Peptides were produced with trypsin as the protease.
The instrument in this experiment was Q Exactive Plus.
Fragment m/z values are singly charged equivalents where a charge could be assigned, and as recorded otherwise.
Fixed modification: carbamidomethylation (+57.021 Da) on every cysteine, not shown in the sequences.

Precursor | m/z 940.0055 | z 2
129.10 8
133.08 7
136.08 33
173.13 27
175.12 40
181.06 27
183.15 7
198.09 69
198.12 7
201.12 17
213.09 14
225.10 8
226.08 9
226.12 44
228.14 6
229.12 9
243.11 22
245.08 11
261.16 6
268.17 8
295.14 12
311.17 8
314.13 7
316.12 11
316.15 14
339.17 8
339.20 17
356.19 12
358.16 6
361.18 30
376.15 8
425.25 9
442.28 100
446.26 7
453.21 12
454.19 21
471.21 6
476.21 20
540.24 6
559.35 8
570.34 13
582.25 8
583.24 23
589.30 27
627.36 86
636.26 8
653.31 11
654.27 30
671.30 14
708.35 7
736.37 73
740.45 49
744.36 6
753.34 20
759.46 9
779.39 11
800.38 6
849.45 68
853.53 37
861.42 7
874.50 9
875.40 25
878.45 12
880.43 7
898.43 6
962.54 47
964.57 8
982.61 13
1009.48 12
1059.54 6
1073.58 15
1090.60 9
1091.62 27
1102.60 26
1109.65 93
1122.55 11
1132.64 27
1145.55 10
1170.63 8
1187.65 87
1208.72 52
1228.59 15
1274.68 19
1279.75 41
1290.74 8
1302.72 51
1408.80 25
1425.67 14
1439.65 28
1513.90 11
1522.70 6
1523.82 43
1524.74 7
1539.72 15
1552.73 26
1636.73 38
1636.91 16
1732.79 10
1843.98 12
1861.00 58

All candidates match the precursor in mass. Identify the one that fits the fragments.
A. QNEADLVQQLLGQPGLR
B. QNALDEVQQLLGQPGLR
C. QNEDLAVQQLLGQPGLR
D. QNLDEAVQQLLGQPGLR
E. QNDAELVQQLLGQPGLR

Candidate D. Matched ions (b and y): 12 for A, 13 for B, 13 for C, 16 for D and 12 for E.

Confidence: 99%
What each peak is: 175.12 -> y1, 225.10 -> b2-H2O, 226.08 -> b2-NH3, 243.11 -> b2, 268.17 -> internal PGL, 316.12 -> internal DEA, 339.17 -> b3-NH3, 356.19 -> b3, 358.16 -> internal LDE, 425.25 -> y4-NH3, 442.28 -> y4, 453.21 -> b4-H2O, 454.19 -> b4-NH3, 570.34 -> y5, 582.25 -> b5-H2O, 583.24 -> b5-NH3, 627.36 -> y6, 654.27 -> b6-NH3, 671.30 -> b6, 740.45 -> y7, 753.34 -> b7-NH3, 853.53 -> y8, 880.43 -> b8-H2O, 898.43 -> b8, 964.57 -> y9-NH3, 1109.65 -> y10, 1122.55 -> b10-NH3, 1208.72 -> y11, 1279.75 -> y12, 1408.80 -> y13, 1523.82 -> y14, 1636.91 -> y15